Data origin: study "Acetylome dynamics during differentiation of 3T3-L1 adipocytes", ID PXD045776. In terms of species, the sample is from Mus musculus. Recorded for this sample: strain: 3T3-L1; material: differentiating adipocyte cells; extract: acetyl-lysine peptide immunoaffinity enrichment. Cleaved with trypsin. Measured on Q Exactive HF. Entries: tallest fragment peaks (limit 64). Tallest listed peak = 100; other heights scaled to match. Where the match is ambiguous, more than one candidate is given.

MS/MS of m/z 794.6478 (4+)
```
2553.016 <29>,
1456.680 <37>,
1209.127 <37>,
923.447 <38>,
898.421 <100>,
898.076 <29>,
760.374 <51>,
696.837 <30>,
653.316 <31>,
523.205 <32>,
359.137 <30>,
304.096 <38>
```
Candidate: ALSDHHVYLEGTLLK(ac)PNM(ox)VTPGHAC(cam)TQK
Match probability: 60%
Other possibilities: none in contention
Neutral mass: 3174.562 Da
Ions assigned: 359.14 (internal-PNM(ox)), 523.21 (internal-PGHAC(cam)), 653.32 (b12-H2O^2+), 760.37 (b7), 898.42 (y8), 923.45 (b8), 1456.68 (y13)